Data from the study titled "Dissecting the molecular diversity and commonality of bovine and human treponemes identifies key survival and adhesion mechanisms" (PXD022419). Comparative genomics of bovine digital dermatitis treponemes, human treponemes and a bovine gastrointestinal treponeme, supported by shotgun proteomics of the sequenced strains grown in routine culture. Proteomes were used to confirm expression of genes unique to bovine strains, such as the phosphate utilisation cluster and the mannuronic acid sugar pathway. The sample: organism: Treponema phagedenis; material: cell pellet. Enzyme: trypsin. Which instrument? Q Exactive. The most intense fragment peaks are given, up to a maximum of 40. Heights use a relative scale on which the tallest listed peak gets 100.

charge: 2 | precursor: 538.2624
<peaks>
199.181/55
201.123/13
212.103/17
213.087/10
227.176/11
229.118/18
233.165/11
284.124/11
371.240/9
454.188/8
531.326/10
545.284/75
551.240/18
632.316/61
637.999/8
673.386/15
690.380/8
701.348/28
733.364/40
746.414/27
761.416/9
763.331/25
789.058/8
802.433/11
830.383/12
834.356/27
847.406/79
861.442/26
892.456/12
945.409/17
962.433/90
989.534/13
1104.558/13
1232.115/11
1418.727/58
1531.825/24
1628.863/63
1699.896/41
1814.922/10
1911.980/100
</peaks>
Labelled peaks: 201.12 [a(2)] | 229.12 [b(2)] | 545.28 [y(4)] | 632.32 [y(5)] | 733.36 [y(6)] | 830.38 [y(7)-NH3] | 847.41 [y(7)] | 945.41 [y(8)-NH3] | 962.43 [y(8)]
Peptide candidates:
* IDNTSPSWR - almost certain, 99%
Mods: none
Molecular formula: C46H70N14O16
Share of listed intensity explained: 37%
Bond coverage: 5 of 8
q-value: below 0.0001
From protein: Uncharacterized protein (FUT82_15435, A0A0B7GUU1)